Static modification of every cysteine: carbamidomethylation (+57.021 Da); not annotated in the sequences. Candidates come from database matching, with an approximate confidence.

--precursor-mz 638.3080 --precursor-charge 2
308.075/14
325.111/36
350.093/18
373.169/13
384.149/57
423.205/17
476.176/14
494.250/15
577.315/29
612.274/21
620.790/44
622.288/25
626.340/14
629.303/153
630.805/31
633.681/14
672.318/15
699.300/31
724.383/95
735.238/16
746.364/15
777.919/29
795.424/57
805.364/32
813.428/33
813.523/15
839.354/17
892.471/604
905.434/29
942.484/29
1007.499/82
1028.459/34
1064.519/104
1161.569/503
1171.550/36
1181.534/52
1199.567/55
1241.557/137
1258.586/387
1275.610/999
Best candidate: NPGDPAFSELTK [99%]
Chemical formula: C56H86N14O20; Monoisotopic mass: 1274.6143 Da; Precursor mass error: -10.1 ppm; Explained intensity: 70%; Bonds covered: 8 of 11; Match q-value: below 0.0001; Source protein: Survival factor 1 (PDIGIT_LOCUS5587, A0A9W4UCP5); Residues: 31-42; Precursor neutral mass: 1274.601 Da
Fragment matches: 384.15 (b4); 577.32 (y5); 629.30 (p-H2O^2); 699.30 (b7); 724.38 (y6); 795.42 (y7); 892.47 (y8); 1007.50 (y9); 1028.46 (b10); 1064.52 (y10); 1161.57 (y11); 1275.61 (p)

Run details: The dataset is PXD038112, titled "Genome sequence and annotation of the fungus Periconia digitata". Species sampled: Periconia digitata. Conditions of this sample: strain: Y3 (CNCM I-4278); material: mycelium. Digestion enzyme: trypsin. Source instrument: timsTOF Pro.